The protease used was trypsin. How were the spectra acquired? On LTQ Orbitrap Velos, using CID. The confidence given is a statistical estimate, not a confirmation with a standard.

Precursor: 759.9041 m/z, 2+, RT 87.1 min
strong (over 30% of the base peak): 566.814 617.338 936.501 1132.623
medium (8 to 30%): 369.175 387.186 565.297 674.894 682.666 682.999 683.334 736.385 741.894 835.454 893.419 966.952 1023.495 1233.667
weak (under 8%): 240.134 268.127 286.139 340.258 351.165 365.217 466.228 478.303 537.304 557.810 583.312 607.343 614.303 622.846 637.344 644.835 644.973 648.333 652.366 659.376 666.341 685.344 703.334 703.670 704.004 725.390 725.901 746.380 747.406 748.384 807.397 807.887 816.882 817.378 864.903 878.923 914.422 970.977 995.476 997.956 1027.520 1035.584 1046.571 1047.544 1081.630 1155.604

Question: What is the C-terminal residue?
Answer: That is lysine (K).

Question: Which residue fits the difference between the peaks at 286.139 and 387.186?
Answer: The gap equals 101.047 and corresponds to threonine (T), which has a residue mass of 101.048.

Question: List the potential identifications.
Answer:
  Q[Deamidated]GVTPVTVEELFAK, 0.99

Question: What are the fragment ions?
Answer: 365.217 -> y3 +FAK | 478.303 -> y4 +L | 607.343 -> y5 +E | 736.385 -> y6 +E | 835.454 -> y7 +V | 936.501 -> y8 +T | 1132.623 -> y10 +PV | 566.814 -> y10++ | 1233.667 -> y11 +T | 617.338 -> y11++ | 286.139 -> b3 +Q[Deamidated]GV | 387.186 -> b4 +T | 583.312 -> b6 +PV | 557.810 -> y10-H2O++ | 268.127 -> b3-H2O | 369.175 -> b4-H2O | 466.228 -> b5-H2O | 565.297 -> b6-H2O | 666.341 -> b7-H2O | 1023.495 -> b10-H2O

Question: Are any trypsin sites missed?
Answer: None present.

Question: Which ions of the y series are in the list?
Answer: y3, y4, y5, y6, y7, y8, y10 and y11.

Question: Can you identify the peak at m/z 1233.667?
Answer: At m/z 1233.667: y11, corresponding to the last 11 residues (TPVTVEELFAK), charge 1+.

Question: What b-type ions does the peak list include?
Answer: b3, b4 and b6.